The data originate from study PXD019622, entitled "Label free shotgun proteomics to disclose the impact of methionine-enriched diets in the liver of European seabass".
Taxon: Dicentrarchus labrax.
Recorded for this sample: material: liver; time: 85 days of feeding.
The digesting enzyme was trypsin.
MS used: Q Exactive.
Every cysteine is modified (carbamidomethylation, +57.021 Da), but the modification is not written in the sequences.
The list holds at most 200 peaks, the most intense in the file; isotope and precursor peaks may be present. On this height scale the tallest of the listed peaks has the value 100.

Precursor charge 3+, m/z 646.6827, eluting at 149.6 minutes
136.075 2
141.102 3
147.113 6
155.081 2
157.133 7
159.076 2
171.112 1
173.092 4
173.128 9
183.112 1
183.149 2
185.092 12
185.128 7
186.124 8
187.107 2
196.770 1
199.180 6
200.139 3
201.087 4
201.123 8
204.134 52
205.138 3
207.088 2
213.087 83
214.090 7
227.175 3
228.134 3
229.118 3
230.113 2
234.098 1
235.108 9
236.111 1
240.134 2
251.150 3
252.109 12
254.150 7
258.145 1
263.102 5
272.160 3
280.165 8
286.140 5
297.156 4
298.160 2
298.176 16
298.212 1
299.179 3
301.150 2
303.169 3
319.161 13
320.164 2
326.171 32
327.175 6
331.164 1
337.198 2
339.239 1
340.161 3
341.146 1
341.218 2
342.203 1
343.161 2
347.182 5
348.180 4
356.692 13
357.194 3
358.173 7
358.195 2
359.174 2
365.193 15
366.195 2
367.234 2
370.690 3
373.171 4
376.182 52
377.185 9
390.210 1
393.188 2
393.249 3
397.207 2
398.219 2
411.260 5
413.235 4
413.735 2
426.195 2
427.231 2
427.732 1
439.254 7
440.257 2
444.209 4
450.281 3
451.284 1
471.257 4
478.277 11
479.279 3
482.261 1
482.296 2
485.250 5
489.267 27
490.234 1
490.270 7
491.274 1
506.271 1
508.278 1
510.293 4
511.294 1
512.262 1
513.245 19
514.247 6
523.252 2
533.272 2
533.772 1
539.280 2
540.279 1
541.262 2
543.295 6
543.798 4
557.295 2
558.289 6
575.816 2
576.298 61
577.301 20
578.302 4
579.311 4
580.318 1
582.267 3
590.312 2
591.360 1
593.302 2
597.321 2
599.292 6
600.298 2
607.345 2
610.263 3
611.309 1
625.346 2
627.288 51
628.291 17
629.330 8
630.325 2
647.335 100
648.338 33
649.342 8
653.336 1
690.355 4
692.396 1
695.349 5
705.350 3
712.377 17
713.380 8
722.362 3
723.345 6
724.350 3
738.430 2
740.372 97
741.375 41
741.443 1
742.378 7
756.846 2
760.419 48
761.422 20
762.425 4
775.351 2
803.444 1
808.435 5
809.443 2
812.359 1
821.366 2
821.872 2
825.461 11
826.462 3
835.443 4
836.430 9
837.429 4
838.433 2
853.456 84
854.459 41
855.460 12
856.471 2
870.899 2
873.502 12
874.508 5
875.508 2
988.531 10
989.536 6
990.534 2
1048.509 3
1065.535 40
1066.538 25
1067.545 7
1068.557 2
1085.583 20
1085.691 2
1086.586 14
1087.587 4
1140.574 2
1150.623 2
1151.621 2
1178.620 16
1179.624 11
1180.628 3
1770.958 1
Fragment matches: y1 147.113 | internal LA-28 157.133 | internal AS 159.076 | internal IG 171.112 | internal SI-28 173.128 | internal SI-18 183.112 | internal PD-28 185.092 | internal LA 185.128 | y2-18 186.124 | y2-17 187.107 | internal LL-28 199.180 | internal NL-28 200.139 | internal SI 201.123 | y2 204.134 | y2 isotope 205.138 | internal PD 213.087 | internal PD isotope 214.090 | internal LL 227.175 | internal NL 228.134 | internal DI 229.118 | a2 235.108 | a2 isotope 236.111 | internal SIG-18 240.134 | internal IH 251.150 | internal HN 252.109 | internal LAS-18 254.150 | internal SIG 258.145 | b2 263.102 | internal LAS 272.160 | internal IGD 286.140 | internal ILA 298.212 | y3-18 301.150 | y3 319.161 | y3 isotope 320.164 | internal LPD 326.171 | internal LPD isotope 327.175 | internal NLL 341.218 | internal DIL 342.203 | internal IGDG 343.161 | b3-18 358.173 | b3-18 isotope 359.174 | internal IHN 365.193 | internal IHN isotope 366.195 | b6^2+ 370.690 | internal SIGD 373.171 | b3 376.182 | b3 isotope 377.185 | internal FIH 398.219 | b7^2+ 427.231 | b7^2+ isotope 427.732 | internal LLPD 439.254 | internal LLPD isotope 440.257 | y5-18 471.257 | internal IHNL 478.277 | internal IHNL isotope 479.279 | a4 485.250 | y5 489.267 | y5 isotope 490.270 | y5 2nd isotope 491.274 | internal PDILA 510.293 | internal PDILA isotope 511.294 | internal FIHN 512.262 | b4 513.245 | b4 isotope 514.247 | b9^2+ 533.272 | b9^2+ isotope 533.772 | y11^2+ 543.295 | y11^2+ isotope 543.798 | y6-18 558.289 | y6 576.298 | y6 isotope 577.301 | y6 2nd isotope 578.302 | internal PDILAS 597.321 | a5 599.292 | a5 isotope 600.298 | b5-17 610.263 | b5 627.288 | b5 isotope 628.291 | y7-18 629.330 | a6 712.377 | a6 isotope 713.380 | b6-18 722.362 | b6-17 723.345 | b6-17 isotope 724.350 | b6 740.372 | b6 isotope 741.375 | b6 2nd isotope 742.378 | y8 760.419 | y8 isotope 761.422 | y8 2nd isotope 762.425 | a7 825.461 | a7 isotope 826.462 | b7-18 835.443 | b7-17 836.430 | b7-17 isotope 837.429 | b7-17 2nd isotope 838.433 | b7 853.456 | b7 isotope 854.459 | b7 2nd isotope 855.460 | b7 3rd isotope 856.471 | y9 873.502 | y9 isotope 874.508 | y9 2nd isotope 875.508 | y10 988.531 | y10 isotope 989.536 | y10 2nd isotope 990.534 | b9-17 1048.509 | b9 1065.535 | b9 isotope 1066.538 | b9 2nd isotope 1067.545 | b9 3rd isotope 1068.557 | y11 1085.583 | y11 isotope 1086.586 | y11 2nd isotope 1087.587 | a10 1150.623 | a10 isotope 1151.621 | b10 1178.620 | b10 isotope 1179.624 | b10 2nd isotope 1180.628
ID: DFIHNLLPDILASIGDGK, probability 99%
PTMs: none
Monoisotopic mass: 1937.0258 Da
Error: +0.2 ppm
Matched intensity: 79%
Backbone bonds with an ion: 14 of 17
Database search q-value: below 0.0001
Source protein: Histamine N-methyltransferase (LOC127366032, A0A8C4HZB9)
Precursor neutral mass: 1937.026 Da